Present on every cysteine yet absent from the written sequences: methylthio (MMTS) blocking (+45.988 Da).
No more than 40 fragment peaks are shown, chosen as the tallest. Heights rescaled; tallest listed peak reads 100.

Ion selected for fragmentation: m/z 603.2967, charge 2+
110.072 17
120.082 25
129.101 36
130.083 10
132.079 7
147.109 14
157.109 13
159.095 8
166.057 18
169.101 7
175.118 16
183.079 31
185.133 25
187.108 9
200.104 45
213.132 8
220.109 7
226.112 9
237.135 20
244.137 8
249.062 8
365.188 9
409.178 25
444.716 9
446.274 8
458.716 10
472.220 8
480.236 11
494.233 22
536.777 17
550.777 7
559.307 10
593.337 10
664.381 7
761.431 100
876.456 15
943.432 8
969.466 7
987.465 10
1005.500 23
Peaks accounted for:
m/z 175.12: y1 +R
m/z 446.27: y4 +ASI
m/z 593.34: y5 +F
m/z 664.38: y6 +A
m/z 761.43: y7 +P
m/z 876.46: y8 +D
m/z 1005.50: y9 +E
m/z 157.11: y1-H2O
m/z 183.08: b2-H2O
m/z 120.08: imm(F)
Sequence: AEEDPAFASIR 90%
Modifications: none | Precursor mass error: +5.3 ppm | Backbone bonds with an ion: 7 of 10 | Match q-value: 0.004

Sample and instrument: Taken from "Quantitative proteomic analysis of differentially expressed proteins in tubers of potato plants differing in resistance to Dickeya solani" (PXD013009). Organism of origin: Solanum tuberosum. Digest: trypsin. Data acquired on Q Exactive.